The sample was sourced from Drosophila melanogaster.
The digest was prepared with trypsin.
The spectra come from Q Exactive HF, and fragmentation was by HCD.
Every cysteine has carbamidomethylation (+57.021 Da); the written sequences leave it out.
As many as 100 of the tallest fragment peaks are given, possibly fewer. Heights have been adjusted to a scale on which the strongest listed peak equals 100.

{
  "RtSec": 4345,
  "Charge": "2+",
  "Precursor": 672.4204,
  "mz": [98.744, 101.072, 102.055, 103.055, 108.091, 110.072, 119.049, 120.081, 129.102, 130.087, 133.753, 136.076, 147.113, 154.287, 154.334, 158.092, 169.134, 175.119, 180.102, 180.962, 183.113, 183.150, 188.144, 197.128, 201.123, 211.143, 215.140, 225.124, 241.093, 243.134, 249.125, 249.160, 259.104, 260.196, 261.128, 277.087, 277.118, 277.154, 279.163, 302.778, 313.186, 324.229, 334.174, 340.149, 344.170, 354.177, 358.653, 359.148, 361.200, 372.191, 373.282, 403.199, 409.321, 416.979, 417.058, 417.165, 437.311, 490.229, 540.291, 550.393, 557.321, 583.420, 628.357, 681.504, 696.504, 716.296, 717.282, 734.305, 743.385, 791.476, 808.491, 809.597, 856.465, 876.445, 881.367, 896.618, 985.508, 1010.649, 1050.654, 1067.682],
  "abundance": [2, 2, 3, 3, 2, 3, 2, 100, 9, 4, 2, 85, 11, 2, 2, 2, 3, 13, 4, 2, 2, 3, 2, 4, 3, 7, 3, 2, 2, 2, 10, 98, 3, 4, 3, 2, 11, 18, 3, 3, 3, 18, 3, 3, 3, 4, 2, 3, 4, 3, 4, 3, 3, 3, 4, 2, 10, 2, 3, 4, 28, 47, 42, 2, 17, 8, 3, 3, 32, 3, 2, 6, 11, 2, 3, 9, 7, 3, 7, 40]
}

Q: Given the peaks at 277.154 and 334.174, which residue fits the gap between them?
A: The distance between the peaks is 57.020, which fits the residue mass of glycine (G), 57.021.

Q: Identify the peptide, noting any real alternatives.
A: {"YIGNSILPLLIK": 0.99}

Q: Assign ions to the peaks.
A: 129.102: y1-H2O, 130.087: y1-NH3, 136.076: imm. Y, 147.113: y1, 183.113: internal-SI-H2O, 183.150: internal-LP-CO, 201.123: internal-SI, 211.143: internal-LP, 241.093: internal-GNS-H2O, 249.160: a2, 259.104: internal-GNS, 260.196: y2, 277.154: b2, 324.229: internal-ILP, 334.174: b3, 372.191: internal-IGNS, 373.282: y3, 437.311: internal-ILPL, 583.420: y5, 696.504: y6, 809.597: y7, 896.618: y8, 1010.649: y9, 1050.654: y10-NH3, 1067.682: y10
Probably co-isolated: IM[Oxidation]EDQTFFELDAPVWR (3+), giving 175.119: y1, 261.128: b2, 361.200: y2, 557.321: y4, 628.357: y5, 734.305: b6, 743.385: y6, 856.465: y7, 881.367: b7, 985.508: y8